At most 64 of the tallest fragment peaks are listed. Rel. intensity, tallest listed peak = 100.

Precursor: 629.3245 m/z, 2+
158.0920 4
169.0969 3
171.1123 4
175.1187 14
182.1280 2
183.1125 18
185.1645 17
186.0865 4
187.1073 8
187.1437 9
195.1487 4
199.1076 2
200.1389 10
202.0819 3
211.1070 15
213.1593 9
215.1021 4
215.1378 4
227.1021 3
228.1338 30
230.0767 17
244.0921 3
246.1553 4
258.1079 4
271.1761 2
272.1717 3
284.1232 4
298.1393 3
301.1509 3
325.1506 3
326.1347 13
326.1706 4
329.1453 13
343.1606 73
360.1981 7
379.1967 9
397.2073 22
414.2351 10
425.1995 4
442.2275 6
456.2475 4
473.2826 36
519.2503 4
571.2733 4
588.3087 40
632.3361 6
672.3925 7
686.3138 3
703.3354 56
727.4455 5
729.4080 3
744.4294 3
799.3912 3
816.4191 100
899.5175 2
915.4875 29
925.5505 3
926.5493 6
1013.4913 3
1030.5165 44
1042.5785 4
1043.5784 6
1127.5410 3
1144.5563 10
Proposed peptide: LNDVLDDLNAR (99%)
Modified residues: none; Precursor mass error: -1.3 ppm; Share of listed intensity explained: 78%; Bonds covered: 10 of 10; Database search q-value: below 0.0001
Fragment ions: y1 175.1187, y2 246.1553, y3 360.1981, y4 473.2826, y5 588.3087, y6 703.3354, y7 816.4191, y8 915.4875, y9 1030.5165, y10 1144.5563, b2 228.1338, b3 343.1606, b4 442.2275, y1-NH3 158.0920, y6-NH3 686.3138, y7-NH3 799.3912, y9-NH3 1013.4913, b2-NH3 211.1070, b3-H2O 325.1506, b3-NH3 326.1347, b4-NH3 425.1995, a2 200.1389, a4 414.2351, int VL-CO 185.1645, int NA 186.0865, int DV-CO 187.1073, int ND-CO 202.0819, int VL 213.1593, int DV 215.1021, int ND 230.0767, int NDV 329.1453

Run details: Species listed for the study: Alteromonas macleodii and Ruegeria pomeroyi DSS-3. Sample details: strain: DSS-3; material: cells; medium: acetate. Proteolysis: trypsin. Instrument: Orbitrap Fusion.